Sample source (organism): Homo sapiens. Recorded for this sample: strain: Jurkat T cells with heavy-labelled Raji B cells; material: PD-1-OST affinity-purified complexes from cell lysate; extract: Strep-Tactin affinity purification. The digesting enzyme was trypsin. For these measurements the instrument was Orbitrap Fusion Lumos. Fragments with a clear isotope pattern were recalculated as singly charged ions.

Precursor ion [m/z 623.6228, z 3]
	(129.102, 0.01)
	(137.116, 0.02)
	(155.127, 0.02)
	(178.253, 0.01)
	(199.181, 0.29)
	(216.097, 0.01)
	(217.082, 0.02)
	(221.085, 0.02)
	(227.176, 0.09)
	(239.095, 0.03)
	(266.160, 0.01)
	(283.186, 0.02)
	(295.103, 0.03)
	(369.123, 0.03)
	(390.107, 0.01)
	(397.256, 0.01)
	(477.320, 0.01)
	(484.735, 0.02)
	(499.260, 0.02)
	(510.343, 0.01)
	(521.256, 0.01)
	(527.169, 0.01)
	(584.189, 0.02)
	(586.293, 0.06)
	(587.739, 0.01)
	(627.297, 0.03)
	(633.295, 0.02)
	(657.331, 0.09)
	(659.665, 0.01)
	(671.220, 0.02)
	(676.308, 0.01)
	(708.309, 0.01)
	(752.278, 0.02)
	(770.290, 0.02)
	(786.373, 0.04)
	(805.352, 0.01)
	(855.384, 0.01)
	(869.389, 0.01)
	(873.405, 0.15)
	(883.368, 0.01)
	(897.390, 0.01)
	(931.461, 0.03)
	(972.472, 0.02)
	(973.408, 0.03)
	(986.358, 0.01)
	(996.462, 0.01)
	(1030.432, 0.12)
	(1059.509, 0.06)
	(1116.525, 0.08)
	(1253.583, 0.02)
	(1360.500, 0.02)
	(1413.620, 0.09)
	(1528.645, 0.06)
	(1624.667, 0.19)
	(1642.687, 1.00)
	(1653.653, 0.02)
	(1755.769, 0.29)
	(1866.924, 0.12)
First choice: LINDC[Carbamidomethyl]HGSVSEASSEQK[Label:13C(6)15N(2)] 0.99
Mods: carbamidomethylation on C5 and a heavy SILAC label on K17
Calculated monoisotopic mass: 1867.8462 Da
Mass error: +0.2 ppm
Matched intensity: 79%
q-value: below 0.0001
Taxon: Homo sapiens
Observed mass: 1867.847 Da
Order taken from the database: S14-E15
Interpreted peaks: 1642.687 -> y15, 199.181 -> a2, 1755.769 -> y16, 1624.667 -> y15-H2O, 873.405 -> y8, 227.176 -> b2, 1413.620 -> y13, 657.331 -> y6, 1116.525 -> y11, 586.293 -> y5, 1528.645 -> y14, 1059.509 -> y10, 786.373 -> y7, 627.297 -> y12++, 1253.583 -> y12, 499.260 -> y4, 972.472 -> y9, 137.116 -> y1-H2O, 155.127 -> y1, 283.186 -> y2, 217.082 -> int SE, 897.390 -> b8, 527.169 -> int NDC[Carbamidomethyl]H, 996.462 -> b9, 869.389 -> y16-H2O++, 521.256 -> y10-H2O++, 266.160 -> y2-NH3, 390.107 -> int NDC[Carbamidomethyl]